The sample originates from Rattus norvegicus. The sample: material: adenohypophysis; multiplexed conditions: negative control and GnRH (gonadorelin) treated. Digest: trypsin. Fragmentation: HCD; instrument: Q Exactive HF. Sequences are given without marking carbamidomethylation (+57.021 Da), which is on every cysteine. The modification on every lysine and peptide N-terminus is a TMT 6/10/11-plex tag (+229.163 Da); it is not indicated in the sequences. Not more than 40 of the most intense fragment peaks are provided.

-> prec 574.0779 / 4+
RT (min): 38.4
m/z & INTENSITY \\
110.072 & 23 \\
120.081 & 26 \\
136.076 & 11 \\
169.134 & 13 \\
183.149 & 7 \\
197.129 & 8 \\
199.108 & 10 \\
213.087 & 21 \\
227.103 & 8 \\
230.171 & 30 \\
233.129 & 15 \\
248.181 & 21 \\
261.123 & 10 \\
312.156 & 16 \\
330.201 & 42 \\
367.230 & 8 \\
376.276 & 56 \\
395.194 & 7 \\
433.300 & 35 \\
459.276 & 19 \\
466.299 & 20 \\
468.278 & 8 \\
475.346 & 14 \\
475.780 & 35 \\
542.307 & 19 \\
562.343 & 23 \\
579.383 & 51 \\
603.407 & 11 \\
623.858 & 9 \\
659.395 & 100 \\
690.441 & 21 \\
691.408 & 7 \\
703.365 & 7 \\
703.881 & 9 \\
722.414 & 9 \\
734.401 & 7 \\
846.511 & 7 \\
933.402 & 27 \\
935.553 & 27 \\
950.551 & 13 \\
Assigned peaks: 376.276 is y1 | 433.300 is y2 | 562.343 is y3 | 659.395 is y4 | 330.201 is y4++ | 367.230 is b1 | 466.299 is b2 | 579.383 is b3 | 935.553 is b7 | 468.278 is b7++ | 623.858 is b10++ | 846.511 is b6-H2O | 459.276 is b7-H2O++ | 199.108 is PT internal | 213.087 is PD internal | 227.103 is PE internal | 312.156 is PDV internal | 110.072 is Imm-H | 230.171 is whole tag
Peptide matches:
1. HVLPTSAPDVTSSLPEGK (very strong)
Chemical formula: C96[13C]8H171N23[15N]2O32
Mass error: +4.1 ppm
Share of listed intensity explained: 63%
Bonds covered: 9 of 17
From protein: Myosin phosphatase Rho-interacting protein (Mprip, Q9ERE6)
Protein positions: 485-502
Taxon: Rattus norvegicus